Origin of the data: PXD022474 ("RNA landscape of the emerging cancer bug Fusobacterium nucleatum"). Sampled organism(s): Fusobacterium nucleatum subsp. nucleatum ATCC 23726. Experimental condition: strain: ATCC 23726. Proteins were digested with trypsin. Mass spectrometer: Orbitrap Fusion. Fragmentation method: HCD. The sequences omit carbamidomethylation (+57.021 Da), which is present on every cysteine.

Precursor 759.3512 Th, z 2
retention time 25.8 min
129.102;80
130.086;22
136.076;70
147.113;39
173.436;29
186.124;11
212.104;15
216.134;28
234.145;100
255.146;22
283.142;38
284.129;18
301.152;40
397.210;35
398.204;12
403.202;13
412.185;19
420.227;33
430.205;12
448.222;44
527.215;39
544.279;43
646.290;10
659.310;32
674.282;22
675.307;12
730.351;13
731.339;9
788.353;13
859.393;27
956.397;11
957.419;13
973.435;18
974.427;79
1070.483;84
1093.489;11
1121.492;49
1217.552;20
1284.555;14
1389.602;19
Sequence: KGDFPNAEDFYSK
Posterior probability: 99%
Chemical formula: C69H96N16O23
Monoisotopic mass: 1516.6834 Da
Precursor mass error: +2.9 ppm
Matched intensity: 88%
Bonds covered: 12 of 12
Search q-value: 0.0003
Protein: UDP-4-keto-6-deoxy-N-acetylglucosamine 4-aminotransferase (pseC, D5RFF7)
Protein positions: 357-369
Organism: Fusobacterium nucleatum
Measured neutral mass: 1516.688 Da
Stretches of unproven order: none
What each peak is:
129.102;80 (y1-18)
130.086;22 (y1-17)
136.076;70 (imm Y)
147.113;39 (y1)
173.436;29 (?)
186.124;11 (b2)
212.104;15 (internal-PN)
216.134;28 (y2-18)
234.145;100 (y2)
255.146;22 (?)
283.142;38 (b3-18)
284.129;18 (b3-17)
301.152;40 (b3)
397.210;35 (y3)
398.204;12 (?)
403.202;13 (?)
412.185;19 (internal-PNAE)
420.227;33 (a4)
430.205;12 (b8(2+))
448.222;44 (b4)
527.215;39 (internal-PNAED)
544.279;43 (y4)
646.290;10 (?)
659.310;32 (b6)
674.282;22 (internal-PNAEDF)
675.307;12 (?)
730.351;13 (b7)
731.339;9 (?)
788.353;13 (y6)
859.393;27 (b8)
956.397;11 (?)
957.419;13 (?)
973.435;18 (y8)
974.427;79 (b9)
1070.483;84 (y9)
1093.489;11 (?)
1121.492;49 (b10)
1217.552;20 (y10)
1284.555;14 (b11)
1389.602;19 (y12)